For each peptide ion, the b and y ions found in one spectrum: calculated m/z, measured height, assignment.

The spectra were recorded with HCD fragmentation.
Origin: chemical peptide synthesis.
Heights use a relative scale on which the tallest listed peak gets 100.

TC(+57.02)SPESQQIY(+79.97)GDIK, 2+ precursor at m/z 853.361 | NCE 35
147.113 : 44 "y1"
260.197 : 93 "y2"
262.086 : 76 "b2"
349.118 : 35 "b3"
432.245 : 32 "y4"
675.275 : 100 "y5"
679.305 : 48 "y11^2"
788.359 : 49 "y6"
1131.508 : 72 "y9"
1260.551 : 12 "y10"
1357.604 : 49 "y11"
1444.636 : 28 "y12"

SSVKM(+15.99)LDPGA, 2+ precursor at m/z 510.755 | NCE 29
147.076 : 6 "y2"
175.071 : 6 "b2"
244.129 : 100 "y3"
359.156 : 10 "y4"
389.194 : 10 "b7^2"
402.235 : 5 "b4"
423.723 : 2 "y8^2"
437.721 : 5 "b8^2"
466.231 : 7 "b9^2"
467.239 : 2 "y9^2"
549.270 : 15 "b5"
662.354 : 9 "b6"
747.371 : 7 "y7"
777.381 : 71 "b7"
846.439 : 4 "y8"
931.455 : 3 "b9"

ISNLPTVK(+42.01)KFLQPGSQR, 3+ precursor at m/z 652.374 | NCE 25
201.123 : 3 "b2"
272.646 : 2 "y5^2"
315.166 : 14 "b3"
428.250 : 8 "b4"
530.799 : 1 "y9^2"
544.284 : 13 "y5"
615.851 : 3 "y10^2"
665.385 : 1 "y11^2"
672.342 : 4 "y6"
706.419 : 2 "b12^2"
715.909 : 4 "y12^2"
764.436 : 100 "y13^2"
785.426 : 2 "y7"
820.978 : 6 "y14^2"
877.999 : 12 "y15^2"
921.515 : 14 "y16^2"
932.495 : 2 "y8"
1060.590 : 1 "y9"

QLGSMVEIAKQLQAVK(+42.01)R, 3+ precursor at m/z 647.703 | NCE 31
175.119 : 18 "y1"
242.150 : 10 "b2"
345.224 : 12 "y2"
444.293 : 11 "y3"
506.817 : 26 "y8^2"
515.330 : 32 "y4"
542.335 : 25 "y9^2"
598.877 : 20 "y10^2"
643.389 : 40 "y5"
663.399 : 54 "y11^2"
712.933 : 57 "y12^2"
756.473 : 44 "y6"
778.453 : 26 "y13^2"
821.969 : 11 "y14^2"
850.480 : 100 "y15^2"
884.531 : 56 "y7"
907.022 : 14 "y16^2"
1012.626 : 18 "y8"
1083.663 : 18 "y9"

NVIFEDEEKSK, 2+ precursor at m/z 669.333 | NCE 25
147.113 : 3 "y1"
214.119 : 100 "b2"
234.145 : 7 "y2"
327.203 : 45 "b3"
362.240 : 6 "y3"
474.271 : 5 "b4"
491.282 : 4 "y4"
506.235 : 6 "y8^2"
562.777 : 64 "y9^2"
603.314 : 3 "b5"
612.311 : 9 "y10^2"
620.325 : 6 "y5"
718.341 : 1 "b6"
735.352 : 11 "y6"
847.383 : 2 "b7"
864.395 : 22 "y7"
976.426 : 2 "b8"
1011.463 : 74 "y8"
1124.547 : 59 "y9"
1191.553 : 2 "b10"

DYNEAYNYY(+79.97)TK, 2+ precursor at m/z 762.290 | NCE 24
147.113 : 4 "y1"
248.160 : 13 "y2"
279.098 : 24 "b2"
393.140 : 21 "b3"
491.190 : 28 "y3"
522.183 : 29 "b4"
566.223 : 2 "y8^2"
593.220 : 24 "b5"
623.245 : 30 "y9^2"
654.253 : 24 "y4"
704.776 : 5 "y10^2"
756.284 : 10 "b6"
768.296 : 60 "y5"
870.326 : 3 "b7"
931.360 : 100 "y6"
1002.397 : 88 "y7"
1033.390 : 5 "b8"
1131.439 : 25 "y8"
1245.482 : 32 "y9"
1276.419 : 1 "b9"

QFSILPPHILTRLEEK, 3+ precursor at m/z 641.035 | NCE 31
147.113 : 2 "y1"
276.134 : 3 "b2"
276.155 : 1 "y2"
363.166 : 2 "b3"
569.833 : 13 "y9^2"
618.359 : 12 "y10^2"
666.885 : 100 "y11^2"
723.427 : 22 "y12^2"
775.431 : 3 "y6"
779.969 : 3 "y13^2"
823.475 : 24 "b14^2"
887.996 : 1 "b15^2"
888.515 : 8 "y7"
897.020 : 3 "y15^2"
1001.599 : 6 "y8"
1138.658 : 2 "y9"
1235.711 : 5 "y10"
1332.763 : 3 "y11"

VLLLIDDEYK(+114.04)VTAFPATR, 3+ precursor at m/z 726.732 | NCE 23
175.119 : 4 "y1"
213.160 : 51 "b2"
222.632 : 2 "y4^2"
296.166 : 4 "y5^2"
326.244 : 45 "b3"
382.208 : 7 "y7^2"
431.743 : 4 "y8^2"
439.328 : 27 "b4"
444.257 : 51 "y4"
552.412 : 15 "b5"
552.812 : 7 "y9^2"
591.325 : 51 "y5"
634.343 : 7 "y10^2"
658.858 : 11 "b10^2"
662.362 : 38 "y6"
667.439 : 3 "b6"
698.865 : 4 "y11^2"
708.393 : 12 "b11^2"
756.378 : 5 "y12^2"
758.917 : 9 "b12^2"
763.410 : 60 "y7"
794.435 : 6 "b13^2"
813.892 : 38 "y13^2"
862.478 : 25 "y8"
867.969 : 4 "b14^2"
870.434 : 68 "y14^2"
911.508 : 4 "b8"
926.976 : 61 "y15^2"
983.518 : 100 "y16^2"
1040.060 : 6 "y17^2"
1074.572 : 7 "b9"
1316.710 : 6 "b10"